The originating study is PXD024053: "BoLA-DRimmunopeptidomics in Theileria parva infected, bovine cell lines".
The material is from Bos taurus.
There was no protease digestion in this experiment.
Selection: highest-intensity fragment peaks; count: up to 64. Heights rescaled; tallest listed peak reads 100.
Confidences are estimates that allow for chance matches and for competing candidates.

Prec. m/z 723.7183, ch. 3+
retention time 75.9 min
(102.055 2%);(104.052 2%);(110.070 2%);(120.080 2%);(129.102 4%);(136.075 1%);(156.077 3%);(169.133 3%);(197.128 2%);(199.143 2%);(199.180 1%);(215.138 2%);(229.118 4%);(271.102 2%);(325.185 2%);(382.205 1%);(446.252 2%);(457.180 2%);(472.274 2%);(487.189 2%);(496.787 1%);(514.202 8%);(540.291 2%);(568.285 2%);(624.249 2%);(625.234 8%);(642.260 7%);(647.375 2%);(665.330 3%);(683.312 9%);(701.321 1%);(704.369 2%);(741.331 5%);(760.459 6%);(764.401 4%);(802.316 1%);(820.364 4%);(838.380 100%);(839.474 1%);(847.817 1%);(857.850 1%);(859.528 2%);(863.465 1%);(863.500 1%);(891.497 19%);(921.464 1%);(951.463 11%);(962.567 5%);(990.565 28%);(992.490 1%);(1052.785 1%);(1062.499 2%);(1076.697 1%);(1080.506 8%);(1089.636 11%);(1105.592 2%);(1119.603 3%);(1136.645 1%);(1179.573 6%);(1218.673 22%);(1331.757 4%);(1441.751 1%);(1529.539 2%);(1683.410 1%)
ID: LLKEYLMVVEIPVQGWDH, probability 0.99
Mods: none | Elemental formula: C102H157N23O27S | Intensity explained: 87% | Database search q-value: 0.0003 | From protein: Tumor necrosis factor alpha-induced protein 3 (TNFAIP3, E1BKC3) | Position in protein: 302-319 | Neutral mass: 2168.133 Da | Order taken from the database: L1-Y5
Labelled peaks:
(102.055 2%) = E immonium;(104.052 2%) = M immonium;(110.070 2%) = H immonium;(120.080 2%) = n/a;(129.102 4%) = n/a;(136.075 1%) = Y immonium;(156.077 3%) = y1;(169.133 3%) = b3-H2O++;(197.128 2%) = int. PV;(199.143 2%) = int. VV;(199.180 1%) = a2;(215.138 2%) = n/a;(229.118 4%) = int. VE;(271.102 2%) = y2;(325.185 2%) = int. PVQ;(382.205 1%) = int. PVQG;(446.252 2%) = b7++;(457.180 2%) = y3;(472.274 2%) = n/a;(487.189 2%) = int. QGWD;(496.787 1%) = n/a;(514.202 8%) = y4;(540.291 2%) = n/a;(568.285 2%) = int. PVQGW;(624.249 2%) = y5-H2O;(625.234 8%) = y5-NH3;(642.260 7%) = y5;(647.375 2%) = b5;(665.330 3%) = n/a;(683.312 9%) = int. PVQGWD;(701.321 1%) = n/a;(704.369 2%) = n/a;(741.331 5%) = y6;(760.459 6%) = b6;(764.401 4%) = n/a;(802.316 1%) = n/a;(820.364 4%) = y7-H2O;(838.380 100%) = y7;(839.474 1%) = n/a;(847.817 1%) = n/a;(857.850 1%) = n/a;(859.528 2%) = n/a;(863.465 1%) = n/a;(863.500 1%) = a7;(891.497 19%) = b7;(921.464 1%) = n/a;(951.463 11%) = y8;(962.567 5%) = a8;(990.565 28%) = b8;(992.490 1%) = n/a;(1052.785 1%) = n/a;(1062.499 2%) = y9-H2O;(1076.697 1%) = n/a;(1080.506 8%) = y9;(1089.636 11%) = b9;(1105.592 2%) = n/a;(1119.603 3%) = n/a;(1136.645 1%) = n/a;(1179.573 6%) = y10;(1218.673 22%) = b10;(1331.757 4%) = b11;(1441.751 1%) = n/a;(1529.539 2%) = n/a;(1683.410 1%) = n/a